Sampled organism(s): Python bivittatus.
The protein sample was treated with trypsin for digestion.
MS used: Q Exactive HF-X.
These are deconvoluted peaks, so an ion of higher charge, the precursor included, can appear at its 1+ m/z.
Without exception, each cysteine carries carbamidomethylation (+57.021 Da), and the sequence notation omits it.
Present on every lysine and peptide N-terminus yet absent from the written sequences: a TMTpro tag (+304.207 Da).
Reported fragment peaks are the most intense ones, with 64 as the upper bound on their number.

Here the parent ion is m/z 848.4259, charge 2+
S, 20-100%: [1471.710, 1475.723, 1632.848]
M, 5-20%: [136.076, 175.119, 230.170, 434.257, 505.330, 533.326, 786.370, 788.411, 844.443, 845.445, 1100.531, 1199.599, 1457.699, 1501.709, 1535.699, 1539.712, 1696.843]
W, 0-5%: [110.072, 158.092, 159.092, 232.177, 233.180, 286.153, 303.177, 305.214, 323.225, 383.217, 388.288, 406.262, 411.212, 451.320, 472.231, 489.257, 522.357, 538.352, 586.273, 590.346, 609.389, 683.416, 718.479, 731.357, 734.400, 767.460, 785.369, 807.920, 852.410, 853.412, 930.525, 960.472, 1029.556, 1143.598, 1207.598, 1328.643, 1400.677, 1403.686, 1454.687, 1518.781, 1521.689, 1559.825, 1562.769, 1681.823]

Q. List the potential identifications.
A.
1) EVGM[Oxidation]DLQNWGAR (prob. 99%)

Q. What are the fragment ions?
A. y1-NH3 = 158.09 | immonium W = 159.09 | y1 = 175.12 | y3-NH3 = 286.15 | y3 = 303.18 | cleaved tag = 305.21 | a1 = 406.26 | b1 = 434.26 | y4-NH3 = 472.23 | y4 = 489.26 | a2 = 505.33 | b2 = 533.33 | y5-NH3 = 586.27 | b3 = 590.35 | y6 = 731.36 | b5-CH4SO = 788.41 | y7 = 844.44 | b5 = 852.41 | b7-CH4SO = 1029.56 | b8-CH4SO = 1143.60 | b8 = 1207.60

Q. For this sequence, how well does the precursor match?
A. theoretical_mz=848.4258; error=+0.1 ppm.

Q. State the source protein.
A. Hydroxyacid-oxoacid transhydrogenase, mitochondrial (ADHFE1, A0A9F2KVH1), residues 62 to 73.